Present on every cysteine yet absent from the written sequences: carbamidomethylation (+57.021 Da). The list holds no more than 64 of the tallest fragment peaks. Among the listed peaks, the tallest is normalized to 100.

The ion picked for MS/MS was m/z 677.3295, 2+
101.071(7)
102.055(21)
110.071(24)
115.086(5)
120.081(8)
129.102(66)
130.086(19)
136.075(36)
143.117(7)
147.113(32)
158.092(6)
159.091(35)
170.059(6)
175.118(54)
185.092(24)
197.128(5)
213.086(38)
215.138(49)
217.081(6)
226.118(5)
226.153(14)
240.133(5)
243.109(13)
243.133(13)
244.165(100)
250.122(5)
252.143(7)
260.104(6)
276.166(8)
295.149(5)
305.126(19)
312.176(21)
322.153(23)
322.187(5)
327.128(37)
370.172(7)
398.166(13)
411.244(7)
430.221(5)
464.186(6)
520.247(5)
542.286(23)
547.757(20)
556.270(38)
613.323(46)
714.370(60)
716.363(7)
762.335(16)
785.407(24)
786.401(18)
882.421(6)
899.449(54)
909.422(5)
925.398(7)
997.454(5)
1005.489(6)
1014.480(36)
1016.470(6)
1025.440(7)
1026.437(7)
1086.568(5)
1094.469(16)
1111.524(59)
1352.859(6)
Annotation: [(102.055, "Imm-E"), (110.071, "Imm-H"), (158.092, "y_1-NH3"), (175.118, "y_1"), (185.092, "int PD-CO"), (213.086, "int PD"), (215.138, "a_2"), (243.133, "b_2"), (295.149, "y_2-NH3"), (312.176, "y_2"), (327.128, "int PDN"), (398.166, "int PDNA"), (411.244, "y_3"), (542.286, "y_4"), (547.757, "y_10-NH3 2+"), (556.270, "y_10 2+"), (613.323, "y_5"), (714.370, "y_6"), (785.407, "y_7"), (882.421, "y_8-NH3"), (899.449, "y_8"), (925.398, "b_9-H2O"), (997.454, "y_9-NH3"), (1014.480, "y_9"), (1111.524, "y_10")]
Best match: LEPDNATAMVHR, 0.99
Monoisotopic mass: 1352.6507 Da
Precursor error: -4.6 ppm
Bond coverage: 10 of 11
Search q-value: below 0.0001
Protein's organism: Mytilus edulis
Measured neutral mass: 1352.644 Da

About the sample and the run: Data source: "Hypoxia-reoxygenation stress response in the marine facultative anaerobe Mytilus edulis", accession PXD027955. Sample from Mytilus edulis. Sample details: material: digestive gland mitochondria; extract: phosphoprotein enrichment; treatment: normoxic control. Protease for the digest: trypsin. Run on Q Exactive.